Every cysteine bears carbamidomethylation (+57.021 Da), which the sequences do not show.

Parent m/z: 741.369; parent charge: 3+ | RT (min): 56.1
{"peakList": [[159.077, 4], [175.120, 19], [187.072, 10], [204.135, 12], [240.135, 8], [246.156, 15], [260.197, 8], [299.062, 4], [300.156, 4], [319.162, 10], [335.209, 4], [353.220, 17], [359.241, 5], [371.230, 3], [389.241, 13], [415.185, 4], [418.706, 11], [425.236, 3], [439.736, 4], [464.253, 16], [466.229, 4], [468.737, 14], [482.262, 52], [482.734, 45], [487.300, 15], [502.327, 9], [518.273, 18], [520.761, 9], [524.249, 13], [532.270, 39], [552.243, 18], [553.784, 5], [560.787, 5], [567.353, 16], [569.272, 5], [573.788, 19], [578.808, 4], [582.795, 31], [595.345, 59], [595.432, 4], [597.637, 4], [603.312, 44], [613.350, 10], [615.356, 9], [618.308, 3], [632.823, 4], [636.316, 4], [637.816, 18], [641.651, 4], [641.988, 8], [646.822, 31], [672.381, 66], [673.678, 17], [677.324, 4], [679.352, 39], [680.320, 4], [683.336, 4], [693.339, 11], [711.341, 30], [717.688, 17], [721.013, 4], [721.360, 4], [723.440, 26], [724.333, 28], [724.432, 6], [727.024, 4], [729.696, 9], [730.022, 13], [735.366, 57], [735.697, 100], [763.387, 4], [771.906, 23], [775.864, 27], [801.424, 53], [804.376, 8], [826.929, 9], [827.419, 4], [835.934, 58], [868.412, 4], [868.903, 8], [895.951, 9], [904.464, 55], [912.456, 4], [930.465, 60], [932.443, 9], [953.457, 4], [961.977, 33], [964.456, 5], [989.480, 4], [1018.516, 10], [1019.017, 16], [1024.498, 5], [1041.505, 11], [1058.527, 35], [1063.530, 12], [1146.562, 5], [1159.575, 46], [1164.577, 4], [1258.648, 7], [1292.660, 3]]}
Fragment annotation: 175.120 = y1 +R, 246.156 = y2 +A, 359.241 = y3 +L, 487.300 = y4 +Q, 615.356 = y5 +Q, 672.381 = y6 +G, 801.424 = y7 +E, 930.465 = y8 +E, 1058.527 = y9 +Q, 1159.575 = y10 +T, 1258.648 = y11 +V, 771.906 = y13²⁺ +RQ, 835.934 = y14²⁺ +Q, 904.464 = y15²⁺ +H, 961.977 = y16²⁺ +D, 641.651 = y16³⁺, 1018.516 = y17²⁺ +L, 679.352 = y17³⁺, 717.688 = y18³⁺ +D, 187.072 = b2 +AD, 300.156 = b3 +L, 415.185 = b4 +D, 552.243 = b5 +H, 418.706 = b7²⁺ +QR, 964.456 = b8 +Q, 482.734 = b8²⁺, 1063.530 = b9 +V, 532.270 = b9²⁺, 1164.577 = b10 +T, 582.795 = b10²⁺, 646.822 = b11²⁺ +Q, 711.341 = b12²⁺ +E, 775.864 = b13²⁺ +E, 804.376 = b14²⁺ +G, 868.412 = b15²⁺ +Q, 932.443 = b16²⁺ +Q, 1024.498 = b18²⁺ +LA, 912.456 = y8-H2O, 1041.505 = y9-NH3, 520.761 = y9-H2O²⁺, 763.387 = y13-NH3²⁺, 826.929 = y14-H2O²⁺, 827.419 = y14-NH3²⁺, 895.951 = y15-NH3²⁺, 953.457 = y16-NH3²⁺, 1146.562 = b10-H2O, 573.788 = b10-H2O²⁺, 637.816 = b11-H2O²⁺, 159.077 = a2, 524.249 = a5, 735.366 = prec-H2O³⁺, 735.697 = prec-NH3³⁺, 641.988 = y16³⁺ M+1, 1019.017 = y17²⁺ M+1
Putative peptide: ADLDHQRQVTQEEGQQLAR
Est. probability: 99%
Modifications: none; Elemental formula: C90H148N32O34; Monoisotopic mass: 2221.0836 Da; Bonds covered: 18 of 18; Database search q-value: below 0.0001; Protein: Ras-related protein R-Ras2 (Rras2, P62071); Location: 129-147; Protein's organism: Mus musculus; Observed mass: 2221.085 Da; Order not fixed by the main ion series: none

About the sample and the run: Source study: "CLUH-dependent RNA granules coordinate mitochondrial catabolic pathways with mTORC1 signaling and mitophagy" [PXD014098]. Source species: Mus musculus. Conditions of this sample: material: primary hepatocytes; genotype: liver-specific Cluh knockout. Proteins were subjected to digestion with trypsin. Instrument: Q Exactive (fragmentation by HCD).